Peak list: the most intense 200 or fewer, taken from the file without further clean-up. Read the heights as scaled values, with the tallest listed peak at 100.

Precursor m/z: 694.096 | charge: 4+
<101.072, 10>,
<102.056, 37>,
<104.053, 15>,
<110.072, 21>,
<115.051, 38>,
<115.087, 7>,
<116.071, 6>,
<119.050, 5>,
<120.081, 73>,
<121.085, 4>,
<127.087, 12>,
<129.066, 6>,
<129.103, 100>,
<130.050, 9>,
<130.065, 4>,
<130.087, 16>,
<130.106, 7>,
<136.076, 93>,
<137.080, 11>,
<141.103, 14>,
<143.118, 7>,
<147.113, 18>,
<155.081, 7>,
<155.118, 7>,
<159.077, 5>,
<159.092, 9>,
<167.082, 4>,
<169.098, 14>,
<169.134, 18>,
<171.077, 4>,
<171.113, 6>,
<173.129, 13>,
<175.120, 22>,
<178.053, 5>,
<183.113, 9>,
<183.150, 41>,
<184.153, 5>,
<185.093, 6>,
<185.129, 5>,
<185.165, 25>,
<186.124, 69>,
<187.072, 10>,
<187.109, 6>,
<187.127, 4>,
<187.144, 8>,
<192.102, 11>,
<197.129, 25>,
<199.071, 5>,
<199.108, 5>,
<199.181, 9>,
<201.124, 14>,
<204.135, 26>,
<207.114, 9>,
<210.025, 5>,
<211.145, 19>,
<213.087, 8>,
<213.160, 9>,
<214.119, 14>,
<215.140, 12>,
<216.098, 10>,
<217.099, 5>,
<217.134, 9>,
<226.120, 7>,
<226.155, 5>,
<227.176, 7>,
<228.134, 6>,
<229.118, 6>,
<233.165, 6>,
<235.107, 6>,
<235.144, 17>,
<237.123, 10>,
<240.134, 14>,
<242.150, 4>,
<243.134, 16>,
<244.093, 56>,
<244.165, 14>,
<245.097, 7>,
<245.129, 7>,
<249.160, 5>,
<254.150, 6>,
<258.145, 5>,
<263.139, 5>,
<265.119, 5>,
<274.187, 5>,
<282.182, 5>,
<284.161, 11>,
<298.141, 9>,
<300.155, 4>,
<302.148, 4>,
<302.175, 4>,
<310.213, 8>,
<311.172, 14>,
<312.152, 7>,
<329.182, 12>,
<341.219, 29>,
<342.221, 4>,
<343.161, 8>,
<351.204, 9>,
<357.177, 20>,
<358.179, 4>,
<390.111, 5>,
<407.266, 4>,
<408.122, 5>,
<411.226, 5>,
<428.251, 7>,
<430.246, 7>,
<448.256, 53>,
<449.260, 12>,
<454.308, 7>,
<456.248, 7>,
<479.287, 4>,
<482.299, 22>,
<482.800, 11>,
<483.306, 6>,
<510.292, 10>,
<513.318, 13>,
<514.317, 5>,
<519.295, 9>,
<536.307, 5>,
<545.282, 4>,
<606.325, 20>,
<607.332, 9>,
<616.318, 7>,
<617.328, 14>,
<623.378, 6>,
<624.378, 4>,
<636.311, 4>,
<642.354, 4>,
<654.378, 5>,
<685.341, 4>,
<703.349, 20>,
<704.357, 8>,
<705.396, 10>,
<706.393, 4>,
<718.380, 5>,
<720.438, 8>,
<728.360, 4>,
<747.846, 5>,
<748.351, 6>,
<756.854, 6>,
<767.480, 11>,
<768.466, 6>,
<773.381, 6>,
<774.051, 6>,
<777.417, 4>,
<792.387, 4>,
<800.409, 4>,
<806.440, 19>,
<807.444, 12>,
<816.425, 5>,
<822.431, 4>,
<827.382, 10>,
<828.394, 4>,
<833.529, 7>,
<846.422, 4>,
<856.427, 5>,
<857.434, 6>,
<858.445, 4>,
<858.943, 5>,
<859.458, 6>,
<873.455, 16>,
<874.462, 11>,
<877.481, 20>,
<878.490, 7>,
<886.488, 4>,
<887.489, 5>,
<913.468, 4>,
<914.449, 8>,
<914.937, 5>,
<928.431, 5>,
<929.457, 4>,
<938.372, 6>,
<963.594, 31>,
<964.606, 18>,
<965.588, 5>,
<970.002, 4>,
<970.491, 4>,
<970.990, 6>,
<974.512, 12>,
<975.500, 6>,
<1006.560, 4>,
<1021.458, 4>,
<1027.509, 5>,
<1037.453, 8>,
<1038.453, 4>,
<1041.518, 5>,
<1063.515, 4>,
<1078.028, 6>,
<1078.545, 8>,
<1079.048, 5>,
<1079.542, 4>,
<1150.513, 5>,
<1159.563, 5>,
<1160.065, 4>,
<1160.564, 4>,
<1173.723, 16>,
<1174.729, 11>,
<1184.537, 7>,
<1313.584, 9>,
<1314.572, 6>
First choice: GGELVYTDSEARDVFEKATVSAPFGK
Confidence: near certain, 99%
PTMs: none
Calculated mass: 2772.3606 Da
Bonds covered: 16 of 25
From protein: Plectin (PLEC, Q15149)
Position in protein: 3028-3053
Residues whose order the peaks leave open: S9-K17
Labelled peaks: y1 147.113; y2 204.135; y3 351.204; y4 448.256; y5 519.295; y6 606.325; y7 705.396; y8 806.440; y9 877.481; y18++ 970.002; y19++ 1027.509; y19+++ 685.341; y20++ 1078.028; y21++ 1159.563; y21+++ 773.381; b2 115.051; b3 244.093; b4 357.177; b5 456.248; y1-H2O 129.103; y1-NH3 130.087; y2-H2O 186.124; y2-NH3 187.109; y4-H2O 430.246; a3 216.098; a4 329.182; a5 428.251; int. VSA-H2O 240.134; int. VSA 258.145; int. GEL 300.155; int. PFG 302.148; immonium E 102.056; immonium F 120.081; immonium Y 136.076; immonium F iso1 121.085; immonium Y iso1 137.080; y2-H2O iso1 187.127; b3 iso1 245.097; b4 iso1 358.179; y4 iso1 449.260; y6 iso1 607.332; y7 iso1 706.393; y8 iso1 807.444; y9 iso1 878.490; y21++ iso1 1160.065; y21++ iso2 1160.564

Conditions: Sample: Homo sapiens. Sample conditions: material: peripheral blood mononuclear cells; treatment: inflammatory stimulation plus dexamethasone; extract: nuclear proteins; method: Q Exactive LC-MS/MS. The digestion used trypsin. Peptide fragmentation: HCD.